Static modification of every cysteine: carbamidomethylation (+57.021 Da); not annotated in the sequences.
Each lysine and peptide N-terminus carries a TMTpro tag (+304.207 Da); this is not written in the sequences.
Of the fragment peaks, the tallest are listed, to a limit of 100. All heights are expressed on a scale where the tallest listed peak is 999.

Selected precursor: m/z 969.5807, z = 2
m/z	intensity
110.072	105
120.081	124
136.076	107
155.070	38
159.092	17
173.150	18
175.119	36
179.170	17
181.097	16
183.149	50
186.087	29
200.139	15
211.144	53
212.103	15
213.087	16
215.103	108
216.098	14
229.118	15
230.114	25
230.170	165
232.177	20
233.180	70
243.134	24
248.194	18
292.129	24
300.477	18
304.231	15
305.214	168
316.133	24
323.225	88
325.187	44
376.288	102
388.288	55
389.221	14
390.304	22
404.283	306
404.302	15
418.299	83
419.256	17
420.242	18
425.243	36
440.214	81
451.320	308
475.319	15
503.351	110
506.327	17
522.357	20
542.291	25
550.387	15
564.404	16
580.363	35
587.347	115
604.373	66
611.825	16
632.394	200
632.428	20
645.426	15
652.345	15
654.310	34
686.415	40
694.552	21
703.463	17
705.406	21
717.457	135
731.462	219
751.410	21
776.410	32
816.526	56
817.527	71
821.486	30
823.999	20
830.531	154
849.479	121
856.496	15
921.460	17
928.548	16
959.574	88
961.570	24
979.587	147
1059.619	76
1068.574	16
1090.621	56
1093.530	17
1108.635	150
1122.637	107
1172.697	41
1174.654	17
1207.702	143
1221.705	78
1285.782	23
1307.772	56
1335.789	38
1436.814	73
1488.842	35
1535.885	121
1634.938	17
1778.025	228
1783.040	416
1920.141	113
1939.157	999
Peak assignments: 451.320 [y(1)] | 604.373 [y(2)] | 717.457 [y(3)] | 816.526 [y(4)] | 979.587 [y(5)] | 1108.635 [y(6)] | 1207.702 [y(7)] | 404.283 [b(1)] | 503.351 [b(2)] | 632.394 [b(3)] | 731.462 [b(4)] | 830.531 [b(5)] | 959.574 [b(6)] | 1122.637 [b(7)] | 1221.705 [b(8)] | 587.347 [y(2)-NH3] | 1090.621 [y(6)-H2O] | 376.288 [a(1)] | 703.463 [a(4)] | 110.072 [immonium H] | 136.076 [immonium Y] | 305.214 [tag ion]
Candidate peptides:
#1 VVEVVEYVLH[Oxidation]K (good)
Formula: C78[13C]14H150N16[15N]4O24; Monoisotopic mass: 1937.1483 Da; Precursor error: -0.7 ppm; Source protein: Alpha-2-HS-glycoprotein (AHSG, A0A9F2WAQ5); Position in protein: 156-166; Protein's organism: Python bivittatus; Measured neutral mass: 1937.147 Da

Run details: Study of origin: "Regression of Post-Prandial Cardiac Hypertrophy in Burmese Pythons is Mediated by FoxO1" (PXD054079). The sample was taken from Python bivittatus. Recorded for this sample: material: heart ventricle tissue; mixed: pooled feeding timepoints (TMT multiplex). The digest was prepared with trypsin. The instrument used was Q Exactive HF-X. Processing: isotope clusters collapsed and converted to charge 1; other peaks left as measured.